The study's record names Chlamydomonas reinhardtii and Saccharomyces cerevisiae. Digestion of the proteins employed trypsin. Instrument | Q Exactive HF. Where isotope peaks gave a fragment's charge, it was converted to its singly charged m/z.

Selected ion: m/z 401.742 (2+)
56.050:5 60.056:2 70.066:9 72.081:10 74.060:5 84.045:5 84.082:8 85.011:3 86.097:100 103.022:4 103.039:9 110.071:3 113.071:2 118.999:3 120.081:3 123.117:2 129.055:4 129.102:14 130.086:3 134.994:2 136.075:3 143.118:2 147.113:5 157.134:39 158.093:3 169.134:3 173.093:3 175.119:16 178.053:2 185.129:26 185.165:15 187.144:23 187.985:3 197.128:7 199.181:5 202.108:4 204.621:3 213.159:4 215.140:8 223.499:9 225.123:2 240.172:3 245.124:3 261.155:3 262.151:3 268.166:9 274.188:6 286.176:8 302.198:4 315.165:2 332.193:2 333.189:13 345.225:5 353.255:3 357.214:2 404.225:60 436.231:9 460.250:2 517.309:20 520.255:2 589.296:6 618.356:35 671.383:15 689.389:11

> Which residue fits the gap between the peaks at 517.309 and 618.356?
Subtraction gives 101.047, which matches the residue mass of threonine (T) (101.048).

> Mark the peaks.
  175.119 y1
  262.151 y2
  333.189 y3
  404.225 y4
  517.309 y5
  618.356 y6
  689.389 y7
  185.129 b2
  286.176 b3
  158.093 y1-NH3
  245.124 y2-NH3
  671.383 y7-H2O
  268.166 b3-H2O
  157.134 a2
  173.093 int. AT
  187.144 int. TL-CO
  197.128 int. TL-H2O
  215.140 int. TL
  357.214 int. ATLA
  74.060 immonium T
  86.097 immonium L/I

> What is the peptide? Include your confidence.
LATLAASR - 99%

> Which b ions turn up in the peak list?
b2 and b3.

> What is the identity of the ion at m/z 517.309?
The ion at m/z 517.309 is y5, corresponding to the last 5 residues (LAASR), charge 1+.

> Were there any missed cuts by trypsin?
None present.

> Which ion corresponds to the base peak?
m/z 86.097: immonium L/I, the immonium ion of leucine or isoleucine.